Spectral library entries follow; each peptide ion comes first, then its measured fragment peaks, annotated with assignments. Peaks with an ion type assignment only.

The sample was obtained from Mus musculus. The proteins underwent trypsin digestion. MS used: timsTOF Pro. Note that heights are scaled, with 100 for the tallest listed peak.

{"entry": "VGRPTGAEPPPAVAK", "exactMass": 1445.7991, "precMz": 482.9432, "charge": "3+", "peak_mz": [256.132, 268.168, 284.666, 291.687, 317.219, 340.213, 363.203, 365.220, 384.709, 388.253, 412.232, 462.272, 485.313, 511.296, 568.318, 582.363, 611.361, 622.329, 639.359, 679.415, 740.406, 750.383, 768.396, 790.446, 865.458], "abundance": [3.79, 14.42, 5.58, 4.95, 5.79, 20.95, 10.53, 13.05, 4.32, 4.53, 4.84, 7.58, 30.32, 3.89, 24.52, 90.72, 33.15, 5.79, 91.36, 100.00, 42.53, 8.21, 85.35, 9.16, 9.05], "label": ["internal-PTG", "internal-PAV", "b6++", "y6++", "y3", "y7++", "internal-PPPA", "internal-PPAV", "b8++", "y4", "internal-GRPT", "internal-PPPAV", "y5", "b5", "b6", "y6", "a7", "b7-NH3", "b7", "y7", "a8", "b8-H2O", "b8", "y8-H2O", "b9"]}
Probability correct: 0.99